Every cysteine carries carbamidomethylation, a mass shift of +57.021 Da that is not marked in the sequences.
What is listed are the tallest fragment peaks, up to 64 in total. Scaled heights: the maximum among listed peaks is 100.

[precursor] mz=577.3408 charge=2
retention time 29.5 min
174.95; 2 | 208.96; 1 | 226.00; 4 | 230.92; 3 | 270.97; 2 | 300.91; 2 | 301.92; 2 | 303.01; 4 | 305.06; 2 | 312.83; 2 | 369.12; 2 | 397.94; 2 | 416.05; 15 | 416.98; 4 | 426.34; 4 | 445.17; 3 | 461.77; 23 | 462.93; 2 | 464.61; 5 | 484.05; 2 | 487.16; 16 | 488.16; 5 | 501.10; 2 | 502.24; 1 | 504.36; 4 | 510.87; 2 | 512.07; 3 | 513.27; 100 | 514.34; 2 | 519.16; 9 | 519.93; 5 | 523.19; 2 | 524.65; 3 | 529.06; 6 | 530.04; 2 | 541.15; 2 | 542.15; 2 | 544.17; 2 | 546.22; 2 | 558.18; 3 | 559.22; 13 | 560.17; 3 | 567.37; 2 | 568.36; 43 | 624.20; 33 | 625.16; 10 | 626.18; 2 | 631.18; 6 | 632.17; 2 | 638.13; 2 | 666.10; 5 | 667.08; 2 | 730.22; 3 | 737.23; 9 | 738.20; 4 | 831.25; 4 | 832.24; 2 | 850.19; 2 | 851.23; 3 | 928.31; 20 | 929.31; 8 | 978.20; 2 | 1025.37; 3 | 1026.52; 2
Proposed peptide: KPPTVSVVNGR
Confidence: secure
Modifications: none
Theoretical neutral mass: 1152.6615 Da
Precursor error: +4.8 ppm
Explained intensity: 55%
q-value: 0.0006
Protein: Putative L,D-transpeptidase YafK (yafK, P0AAA0)
Residues: 210-220
Marked peaks:
- 174.95: y1+
- 226.00: b2+
- 416.05: y8++
- 445.17: y4+
- 461.77: b9++
- 464.61: y9++
- 513.27: y10++
- 568.36: precursor-H2O++
- 631.18: y6+
- 632.17: y6+ 13C
- 730.22: y7+
- 831.25: y8+
- 832.24: y8+ 13C
- 928.31: y9+
- 929.31: y9+ 13C
- 1025.37: y10+
- 1026.52: y10+ 13C

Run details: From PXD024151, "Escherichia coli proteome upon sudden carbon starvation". The sample was obtained from Escherichia coli. The sample: material: cells. The digest was prepared with trypsin. Peptides were fragmented with CID and the spectra were recorded on LTQ Orbitrap Elite. Fragment masses are of low resolution, good to about 0.5 m/z.